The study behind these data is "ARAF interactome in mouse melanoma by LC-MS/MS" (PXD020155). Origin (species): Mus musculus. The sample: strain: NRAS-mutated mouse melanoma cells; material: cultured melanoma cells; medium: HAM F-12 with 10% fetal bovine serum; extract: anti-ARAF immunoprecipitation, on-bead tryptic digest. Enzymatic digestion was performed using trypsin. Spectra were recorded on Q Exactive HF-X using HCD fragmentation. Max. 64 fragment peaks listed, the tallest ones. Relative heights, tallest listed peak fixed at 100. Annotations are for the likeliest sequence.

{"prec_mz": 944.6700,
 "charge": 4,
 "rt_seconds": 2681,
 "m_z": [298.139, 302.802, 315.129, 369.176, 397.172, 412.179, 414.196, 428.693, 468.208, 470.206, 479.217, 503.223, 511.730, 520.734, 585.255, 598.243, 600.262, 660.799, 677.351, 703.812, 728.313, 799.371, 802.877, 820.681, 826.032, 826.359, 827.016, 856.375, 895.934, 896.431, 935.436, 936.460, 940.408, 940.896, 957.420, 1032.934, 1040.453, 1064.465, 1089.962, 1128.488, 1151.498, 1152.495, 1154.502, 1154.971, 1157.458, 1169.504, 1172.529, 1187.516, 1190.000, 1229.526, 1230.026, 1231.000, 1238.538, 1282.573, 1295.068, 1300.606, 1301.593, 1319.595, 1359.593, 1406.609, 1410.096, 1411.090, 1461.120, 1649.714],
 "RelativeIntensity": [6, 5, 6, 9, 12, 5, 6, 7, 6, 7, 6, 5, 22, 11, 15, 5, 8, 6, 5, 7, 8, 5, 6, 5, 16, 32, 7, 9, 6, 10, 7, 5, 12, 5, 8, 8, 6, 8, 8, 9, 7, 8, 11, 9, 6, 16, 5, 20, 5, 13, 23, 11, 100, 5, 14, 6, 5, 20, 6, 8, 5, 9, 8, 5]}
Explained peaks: y6 at 677.351 | y8 +EE at 935.436 | y9 +E at 1064.465 | y10 +S at 1151.498 | y12 +PA at 1319.595 | y13 +S at 1406.609 | y13^2 at 703.812 | y19^2 at 1032.934 | y20^2 +N at 1089.962 | y21^2 +E at 1154.502 | y22^2 +A at 1190.000 | y23^2 +P at 1238.538 | y23^3 at 826.032 | y24^2 +L at 1295.068 | y25^2 +E at 1359.593 | y26^2 +T at 1410.096 | y26^3 at 940.408 | b3 +QAD at 315.129 | b4 +V at 414.196 | b6 +AD at 600.262 | b7 +Q at 728.313 | b8 +Q at 856.375 | b9 +T at 957.420 | b11 +TE at 1187.516 | b12 +L at 1300.606 | y12-H2O at 1301.593 | y23-H2O^2 at 1229.526 | y23-NH3^2 at 1230.026 | b4-NH3 at 397.172 | b5-NH3 at 468.208 | b10-H2O at 1040.453 | b11-H2O at 1169.504 | b12-H2O at 1282.573 | int PAE at 298.139 | int PAEN at 412.179 | int PAENGE at 598.243 | y10 iso1 at 1152.495
Interpretation: QADVADQQTTELPAENGETENQSPASEEEKEAKSD (0.99)
Modifications: none
Formula: C151H239N43O70
Theoretical neutral mass: 3774.6464 Da
Precursor mass error: +1.2 ppm
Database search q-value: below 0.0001
Protein match: Non-histone chromosomal protein HMG-14 (Hmgn1, P18608)
Protein positions: 62-96
Measured neutral mass: 3774.651 Da